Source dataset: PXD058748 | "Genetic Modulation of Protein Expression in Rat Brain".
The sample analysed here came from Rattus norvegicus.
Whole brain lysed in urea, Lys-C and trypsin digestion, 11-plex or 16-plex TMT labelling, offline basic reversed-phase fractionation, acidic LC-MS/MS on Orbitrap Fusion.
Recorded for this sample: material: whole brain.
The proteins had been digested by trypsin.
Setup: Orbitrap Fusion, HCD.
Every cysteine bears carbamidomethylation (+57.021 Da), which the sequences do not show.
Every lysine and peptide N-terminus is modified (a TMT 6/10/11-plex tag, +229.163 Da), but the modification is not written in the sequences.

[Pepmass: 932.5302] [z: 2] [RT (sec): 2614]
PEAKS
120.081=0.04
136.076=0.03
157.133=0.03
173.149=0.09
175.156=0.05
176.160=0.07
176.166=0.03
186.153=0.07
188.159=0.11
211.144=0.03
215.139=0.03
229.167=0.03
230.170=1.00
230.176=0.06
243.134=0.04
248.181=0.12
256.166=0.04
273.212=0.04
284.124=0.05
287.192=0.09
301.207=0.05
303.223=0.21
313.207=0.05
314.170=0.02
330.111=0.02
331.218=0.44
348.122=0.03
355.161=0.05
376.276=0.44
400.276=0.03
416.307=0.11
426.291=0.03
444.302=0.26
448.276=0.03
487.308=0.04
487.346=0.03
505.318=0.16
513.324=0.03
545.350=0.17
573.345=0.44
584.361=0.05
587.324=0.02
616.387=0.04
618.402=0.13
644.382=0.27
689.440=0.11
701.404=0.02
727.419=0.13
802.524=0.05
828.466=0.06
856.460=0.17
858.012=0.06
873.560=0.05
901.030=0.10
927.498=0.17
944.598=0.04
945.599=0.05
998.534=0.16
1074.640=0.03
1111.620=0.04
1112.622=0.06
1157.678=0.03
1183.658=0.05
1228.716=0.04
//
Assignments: y1 (376.276) | y2 (505.318) | y3 (618.402) | y4 (689.440) | y5 (802.524) | y6 (873.560) | y7 (944.598) | b1 (331.218) | b2 (444.302) | b3 (573.345) | b4 (644.382) | y2-H2O (487.308) | b2-H2O (426.291) | b5-CH4SO (727.419) | b6-CH4SO (856.460) | b7-CH4SO (927.498) | b8-CH4SO (998.534) | b9-CH4SO (1111.620) | a1 (303.223) | a2 (416.307) | a3 (545.350) | a4 (616.387) | int(LE-CO) (215.139) | int(LE) (243.134) | int(AAL) (256.166) | int(LEA) (314.170) | int(EAM[Oxidation]-H2O) (330.111) | int(EAM[Oxidation]) (348.122) | intact tag (230.170) | b9-CH4SO isotope (1112.622)
Peptide call: TLEAM[Oxidation]EAALALEK
Confidence in the match: high
Modifications: oxidation on M5; Monoisotopic mass: 1863.0429 Da; Mass error: +1.6 ppm; Explained intensity: 74%; Neutral mass: 1863.046 Da; Order not fixed by the main ion series: M5-E6